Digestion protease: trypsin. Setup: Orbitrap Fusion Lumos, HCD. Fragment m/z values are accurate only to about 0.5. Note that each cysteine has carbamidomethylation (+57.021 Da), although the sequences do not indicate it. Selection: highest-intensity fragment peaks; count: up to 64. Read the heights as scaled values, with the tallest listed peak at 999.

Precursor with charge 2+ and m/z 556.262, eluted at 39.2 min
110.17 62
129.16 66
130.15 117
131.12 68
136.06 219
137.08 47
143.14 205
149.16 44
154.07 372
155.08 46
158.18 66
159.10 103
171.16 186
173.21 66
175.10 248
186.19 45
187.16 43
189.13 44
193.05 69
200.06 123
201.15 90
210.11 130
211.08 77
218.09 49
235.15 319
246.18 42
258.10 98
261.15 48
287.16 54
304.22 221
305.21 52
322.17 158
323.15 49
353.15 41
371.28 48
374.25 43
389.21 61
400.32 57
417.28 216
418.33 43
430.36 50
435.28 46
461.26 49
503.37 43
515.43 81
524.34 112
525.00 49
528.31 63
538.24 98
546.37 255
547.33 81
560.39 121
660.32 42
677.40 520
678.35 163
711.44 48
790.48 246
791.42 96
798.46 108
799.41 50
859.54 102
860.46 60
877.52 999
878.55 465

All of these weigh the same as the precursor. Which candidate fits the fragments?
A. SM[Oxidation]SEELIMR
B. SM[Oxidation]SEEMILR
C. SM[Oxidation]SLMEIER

(C)
In terms of matched b and y ions, the counts are 5 for A, 6 for B and 10 for C.

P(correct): 99%
Ion assignments:
ion	m/z
y1-NH3	158.18
y1	175.10
b2	235.15
y2-NH3	287.16
y2	304.22
b3	322.17
y3-NH3	400.32
y3	417.28
y3+i	418.33
b4	435.28
y4-H2O	528.31
y4	546.37
y5-NH3	660.32
y5	677.40
y5+i	678.35
y6	790.48
y6+i	791.42
y7-H2O	859.54
y7	877.52
y7+i	878.55